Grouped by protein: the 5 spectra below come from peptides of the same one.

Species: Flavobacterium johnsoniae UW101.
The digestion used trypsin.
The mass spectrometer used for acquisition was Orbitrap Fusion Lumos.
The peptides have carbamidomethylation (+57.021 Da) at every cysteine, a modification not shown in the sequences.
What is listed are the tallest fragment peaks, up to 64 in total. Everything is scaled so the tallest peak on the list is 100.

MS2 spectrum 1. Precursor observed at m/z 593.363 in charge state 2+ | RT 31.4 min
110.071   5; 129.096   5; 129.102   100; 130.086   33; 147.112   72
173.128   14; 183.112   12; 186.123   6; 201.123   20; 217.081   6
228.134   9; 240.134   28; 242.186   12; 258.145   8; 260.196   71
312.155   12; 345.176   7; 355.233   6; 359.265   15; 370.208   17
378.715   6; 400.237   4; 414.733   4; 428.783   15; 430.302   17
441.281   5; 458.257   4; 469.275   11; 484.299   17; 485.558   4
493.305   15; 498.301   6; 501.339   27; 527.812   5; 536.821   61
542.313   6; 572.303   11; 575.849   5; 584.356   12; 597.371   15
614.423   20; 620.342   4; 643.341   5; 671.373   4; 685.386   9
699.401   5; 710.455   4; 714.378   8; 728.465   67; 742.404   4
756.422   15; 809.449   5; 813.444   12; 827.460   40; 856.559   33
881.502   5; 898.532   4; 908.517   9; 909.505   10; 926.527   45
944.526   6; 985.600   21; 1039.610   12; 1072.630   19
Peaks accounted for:
147.112: y1 +K
260.196: y2 +L
359.265: y3 +V
430.302: y4 +A
501.339: y5 +A
614.423: y6 +I
728.465: y7 +N
856.559: y8 +K
428.783: y8++
985.600: y9 +E
493.305: y9++
1072.630: y10 +S
536.821: y10++
201.123: b2 +LS
458.257: b4 +EK
572.303: b5 +N
685.386: b6 +I
756.422: b7 +A
378.715: b7++
827.460: b8 +A
926.527: b9 +V
1039.610: b10 +L
129.102: y1-H2O
130.086: y1-NH3
242.186: y2-H2O
484.299: y9-H2O++
527.812: y10-H2O++
183.112: b2-H2O
312.155: b3-H2O
809.449: b8-H2O
908.517: b9-H2O
909.505: b9-NH3
173.128: a2
898.532: a9
584.356: prec-H2O++
217.081: int SE
228.134: int NI
240.134: int EK-H2O
258.145: int EK
345.176: int SEK
355.233: int IAAV
370.208: int NIAA
ID: LSEKNIAAVLK
Conf.: 0.99

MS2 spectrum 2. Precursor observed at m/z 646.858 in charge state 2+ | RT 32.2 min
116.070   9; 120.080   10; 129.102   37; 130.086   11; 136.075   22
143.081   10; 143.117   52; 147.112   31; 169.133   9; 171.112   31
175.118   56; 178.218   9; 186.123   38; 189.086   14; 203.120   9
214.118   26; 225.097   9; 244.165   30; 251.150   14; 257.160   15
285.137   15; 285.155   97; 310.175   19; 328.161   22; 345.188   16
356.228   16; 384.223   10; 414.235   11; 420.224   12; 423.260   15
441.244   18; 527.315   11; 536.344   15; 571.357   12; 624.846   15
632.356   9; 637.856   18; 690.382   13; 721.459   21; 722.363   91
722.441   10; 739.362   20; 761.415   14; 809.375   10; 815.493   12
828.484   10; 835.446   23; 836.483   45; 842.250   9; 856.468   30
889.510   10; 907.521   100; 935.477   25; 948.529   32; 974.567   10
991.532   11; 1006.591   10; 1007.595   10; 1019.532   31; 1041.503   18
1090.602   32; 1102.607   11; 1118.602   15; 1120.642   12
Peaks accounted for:
175.118: y1 +R
722.363: y6
835.446: y7 +L
948.529: y8 +L
189.086: b2 +ST
345.188: b3 +R
571.357: b5 +LL
856.468: b8 +PGM
1019.532: b9 +Y
1118.602: b10 +V
257.160: y2-NH3
420.224: y3-NH3
328.161: b3-NH3
441.244: b4-NH3
991.532: a9
1090.602: a10
637.856: prec-H2O++
136.075: immonium Y
ID: STRLLPGMYVR
Conf.: 0.99

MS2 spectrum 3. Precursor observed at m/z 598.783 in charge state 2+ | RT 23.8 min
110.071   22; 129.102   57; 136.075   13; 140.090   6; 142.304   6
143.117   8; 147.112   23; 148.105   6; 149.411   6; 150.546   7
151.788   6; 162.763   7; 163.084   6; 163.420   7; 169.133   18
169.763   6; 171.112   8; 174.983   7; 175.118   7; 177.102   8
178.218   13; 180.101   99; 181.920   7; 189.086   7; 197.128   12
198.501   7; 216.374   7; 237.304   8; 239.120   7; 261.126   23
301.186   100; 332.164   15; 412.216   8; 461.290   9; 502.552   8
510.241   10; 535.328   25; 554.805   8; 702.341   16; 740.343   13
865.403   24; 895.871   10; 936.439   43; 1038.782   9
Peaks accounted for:
147.112: y1 +K
301.186: y3 +PG
702.341: y7
865.403: y8 +Y
936.439: y9 +A
261.126: b2 +LM[Oxidation]
332.164: b3 +A
129.102: y1-H2O
412.216: y4-H2O
197.128: b2-CH4SO
136.075: immonium Y
ID: LM[Oxidation]AYSNAEPGK
Conf.: 0.99

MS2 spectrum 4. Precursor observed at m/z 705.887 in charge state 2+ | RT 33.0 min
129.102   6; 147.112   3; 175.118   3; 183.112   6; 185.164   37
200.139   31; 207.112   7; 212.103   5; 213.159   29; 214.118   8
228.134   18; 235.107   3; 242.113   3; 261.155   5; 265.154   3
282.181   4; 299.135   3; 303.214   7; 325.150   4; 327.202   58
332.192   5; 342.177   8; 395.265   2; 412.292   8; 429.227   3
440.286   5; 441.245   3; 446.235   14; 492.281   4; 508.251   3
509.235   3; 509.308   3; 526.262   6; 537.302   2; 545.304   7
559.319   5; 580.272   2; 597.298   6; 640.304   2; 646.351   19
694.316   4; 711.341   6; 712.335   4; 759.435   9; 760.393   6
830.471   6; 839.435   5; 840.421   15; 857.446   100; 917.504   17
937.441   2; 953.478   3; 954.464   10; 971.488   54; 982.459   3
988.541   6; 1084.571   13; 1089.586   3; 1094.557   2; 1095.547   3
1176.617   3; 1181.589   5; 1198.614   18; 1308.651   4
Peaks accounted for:
147.112: y1 +K
261.155: y2 +N
332.192: y3 +A
446.235: y4 +N
559.319: y5 +L
646.351: y6 +S
760.393: y7 +N
857.446: y8 +P
429.227: y8++
971.488: y9 +N
1084.571: y10 +I
1198.614: y11 +N
213.159: b2 +LV
327.202: b3 +N
440.286: b4 +I
129.102: y1-H2O
839.435: y8-H2O
840.421: y8-NH3
953.478: y9-H2O
954.464: y9-NH3
1181.589: y11-NH3
537.302: b5-NH3
185.164: a2
412.292: a4
200.139: int NI-CO
212.103: int NP
214.118: int VN
228.134: int NI
299.135: int PNS
342.177: int NIN
441.245: int VNIN
526.262: int PNSLN
597.298: int PNSLNA
ID: LVNINPNSLNANK
Conf.: 0.99

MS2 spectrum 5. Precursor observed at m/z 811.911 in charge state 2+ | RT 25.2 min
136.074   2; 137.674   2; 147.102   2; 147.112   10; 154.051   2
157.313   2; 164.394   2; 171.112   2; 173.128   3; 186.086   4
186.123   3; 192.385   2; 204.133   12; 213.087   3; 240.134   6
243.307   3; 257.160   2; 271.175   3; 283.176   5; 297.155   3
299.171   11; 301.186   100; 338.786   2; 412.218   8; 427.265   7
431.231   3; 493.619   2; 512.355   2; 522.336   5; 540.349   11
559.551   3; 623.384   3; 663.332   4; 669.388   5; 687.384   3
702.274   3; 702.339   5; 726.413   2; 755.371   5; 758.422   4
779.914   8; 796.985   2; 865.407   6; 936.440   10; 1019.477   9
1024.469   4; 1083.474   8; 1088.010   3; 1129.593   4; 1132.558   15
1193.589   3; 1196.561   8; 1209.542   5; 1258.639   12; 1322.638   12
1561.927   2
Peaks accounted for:
147.112: y1 +K
204.133: y2 +G
301.186: y3 +P
702.339: y7
865.407: y8 +Y
936.440: y9 +A
1083.474: y10 +M[Oxidation]
1196.561: y11 +L
755.371: y14++ +GQK
171.112: b2 +IG
299.171: b3 +Q
427.265: b4 +K
540.349: b5 +L
687.384: b6 +M[Oxidation]
758.422: b7 +A
1193.589: b11
1322.638: b12 +E
186.123: y2-H2O
283.176: y3-H2O
412.218: y4-H2O
1019.477: y10-CH4SO
1132.558: y11-CH4SO
522.336: b5-H2O
623.384: b6-CH4SO
1129.593: b11-CH4SO
1258.639: b12-CH4SO
271.175: a3
512.355: a5
779.914: prec-CH4SO++
186.086: int GQ
257.160: int QK
136.074: immonium Y
ID: IGQKLM[Oxidation]AYSNAEPGK
Conf.: 0.99

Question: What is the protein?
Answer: Efflux transporter, RND family, MFP subunit (Fjoh_4463, A5FBF0).

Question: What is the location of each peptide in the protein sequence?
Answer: LSEKNIAAVLK (67-77), STRLLPGMYVR (102-112), LVNINPNSLNANK (186-198), IGQKLMAYSNAEPGK (255-269), LMAYSNAEPGK (259-269).

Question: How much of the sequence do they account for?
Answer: 13% coverage, from 50 of 391 residues.